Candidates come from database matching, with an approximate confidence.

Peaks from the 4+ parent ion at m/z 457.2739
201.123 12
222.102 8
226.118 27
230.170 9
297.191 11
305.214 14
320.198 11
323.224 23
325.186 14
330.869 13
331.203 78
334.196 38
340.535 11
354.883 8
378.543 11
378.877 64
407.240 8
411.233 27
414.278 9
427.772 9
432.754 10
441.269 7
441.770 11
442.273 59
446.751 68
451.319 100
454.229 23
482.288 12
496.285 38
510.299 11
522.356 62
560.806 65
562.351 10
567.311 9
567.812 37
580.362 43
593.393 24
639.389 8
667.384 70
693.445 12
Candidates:
1) [TMTpro]-HPQPGAVELAAK[TMTpro]	99%
Error: -2.3 ppm
Explained intensity: 60%
From protein: Multifunctional protein CAD (CAD, P27708)
Position in protein: 2025-2036
Taxon: Homo sapiens
Observed mass: 1825.066 Da
Order taken from the database: P2-Q3, P4-G5
Peak identities: 226.118 is internal PQ, 305.214 is cleaved tag, 325.186 is b3-H2O++, 334.196 is b3++, 411.233 is b5++, 414.278 is a1, 442.273 is b1, 446.751 is b6++, 451.319 is y1, 454.229 is internal PGAVE, 496.285 is b7++, 522.356 is y2, 560.806 is b8++, 567.311 is internal PGAVEL, 593.393 is y3, 639.389 is a3, 667.384 is b3

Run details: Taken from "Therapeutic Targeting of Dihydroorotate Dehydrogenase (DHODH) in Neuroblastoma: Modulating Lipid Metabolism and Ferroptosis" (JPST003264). Sample species: Homo sapiens. Proteolysis: trypsin. Acquired on Orbitrap Fusion Lumos with HCD.